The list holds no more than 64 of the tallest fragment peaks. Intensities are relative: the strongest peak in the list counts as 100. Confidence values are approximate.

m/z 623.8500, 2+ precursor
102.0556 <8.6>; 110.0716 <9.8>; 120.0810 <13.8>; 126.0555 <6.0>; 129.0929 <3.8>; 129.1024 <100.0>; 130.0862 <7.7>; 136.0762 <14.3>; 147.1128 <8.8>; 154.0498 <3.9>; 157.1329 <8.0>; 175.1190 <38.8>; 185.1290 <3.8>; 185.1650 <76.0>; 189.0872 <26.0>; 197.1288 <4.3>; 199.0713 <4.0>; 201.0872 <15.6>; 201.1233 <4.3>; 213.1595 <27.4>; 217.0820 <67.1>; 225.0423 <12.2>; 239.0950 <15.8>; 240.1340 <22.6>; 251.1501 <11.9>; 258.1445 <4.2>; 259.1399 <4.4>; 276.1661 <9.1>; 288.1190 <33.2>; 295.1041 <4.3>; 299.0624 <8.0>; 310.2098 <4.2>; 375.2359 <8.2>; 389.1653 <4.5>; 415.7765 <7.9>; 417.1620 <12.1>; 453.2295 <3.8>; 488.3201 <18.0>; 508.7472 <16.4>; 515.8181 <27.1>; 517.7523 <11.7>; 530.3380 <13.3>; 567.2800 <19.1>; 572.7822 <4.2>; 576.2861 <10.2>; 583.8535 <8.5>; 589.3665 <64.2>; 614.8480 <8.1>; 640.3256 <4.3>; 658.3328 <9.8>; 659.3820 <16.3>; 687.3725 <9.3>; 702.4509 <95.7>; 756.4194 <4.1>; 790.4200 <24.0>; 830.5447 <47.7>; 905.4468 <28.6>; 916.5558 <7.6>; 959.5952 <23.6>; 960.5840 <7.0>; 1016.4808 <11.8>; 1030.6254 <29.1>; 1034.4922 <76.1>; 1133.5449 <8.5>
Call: SEAEKLTLVTR
Confidence: 90%
Modifications: none; Theoretical neutral mass: 1245.6929 Da; Backbone bonds with an ion: 9 of 10; From protein: TRAF3-interacting JNK-activating modulator (TRAF3IP3, Q9Y228); Residues: 402-412; Protein's organism: Homo sapiens; Observed mass: 1245.685 Da; Residues whose order the peaks leave open: S1-E2
Matched peaks:
mz,ion
102.0556,E immonium
175.1190,y1
185.1650,internal LV-CO
189.0872,a2
199.0713,b2-H2O
201.0872,internal EA
201.1233,internal VT
213.1595,internal LV
217.0820,b2
240.1340,internal EK-H2O
258.1445,internal EK
259.1399,y2-NH3
276.1661,y2
288.1190,b3
375.2359,y3
389.1653,a4
415.7765,y7++
417.1620,b4
488.3201,y4
515.8181,y9++
589.3665,y5
614.8480,precursor-H2O++
640.3256,b6-H2O
702.4509,y6
830.5447,y7
959.5952,y8
1030.6254,y9

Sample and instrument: The sample originates from Homo sapiens. Sample conditions: material: peripheral blood mononuclear cells; treatment: inflammatory stimulation plus dexamethasone; extract: cytoplasmic proteins. Proteins were digested with trypsin. Ion dissociation was performed by HCD.